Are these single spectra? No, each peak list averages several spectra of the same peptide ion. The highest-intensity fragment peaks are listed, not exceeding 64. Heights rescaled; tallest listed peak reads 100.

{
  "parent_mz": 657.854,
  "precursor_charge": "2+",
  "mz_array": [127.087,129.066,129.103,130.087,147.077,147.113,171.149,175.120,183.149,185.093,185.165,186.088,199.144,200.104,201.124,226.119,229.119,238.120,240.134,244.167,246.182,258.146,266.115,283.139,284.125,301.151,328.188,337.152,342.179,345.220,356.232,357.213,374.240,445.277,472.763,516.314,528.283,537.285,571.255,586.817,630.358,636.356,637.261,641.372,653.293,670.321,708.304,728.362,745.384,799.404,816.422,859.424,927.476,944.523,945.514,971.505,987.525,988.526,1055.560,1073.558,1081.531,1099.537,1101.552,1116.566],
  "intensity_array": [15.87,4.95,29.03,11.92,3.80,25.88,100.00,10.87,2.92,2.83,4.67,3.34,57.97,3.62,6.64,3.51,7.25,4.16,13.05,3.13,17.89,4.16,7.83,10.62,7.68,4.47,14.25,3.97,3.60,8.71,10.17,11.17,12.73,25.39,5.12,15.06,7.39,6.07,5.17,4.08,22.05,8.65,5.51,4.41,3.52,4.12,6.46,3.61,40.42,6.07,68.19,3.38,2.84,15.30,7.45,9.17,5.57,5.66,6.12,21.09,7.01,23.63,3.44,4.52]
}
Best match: VVEK(carb)ADNAAQVK
Match probability: 0.75
Other contenders: (carb)-VVEKADNAAQVK (prob. 0.20)
Localization is not certain.
Fragment matches for the first candidate:
- a2, 171.149
- y8, 816.422
- b2, 199.144
- y7, 745.384
- y1-18, 129.103
- y1, 147.113
- y4, 445.277
- y10-17, 1099.537
- y6, 630.358
- y2, 246.182
- y5, 516.314
- b3, 328.188
- y3, 374.240
- y1-17, 130.087
- y3-17, 357.213
- int EK(carb)-18, 283.139
- y3-18, 356.232
- int VE, 229.119
- int VE-28, 201.124
- y9 13C, 988.526
- y9, 987.525
- y10, 1116.566
- int EK(carb), 301.151
- int AQ, 200.104
- y7-17, 728.362
- int NA, 186.088

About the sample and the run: Sample: Escherichia coli. How were the ions fragmented? By HCD.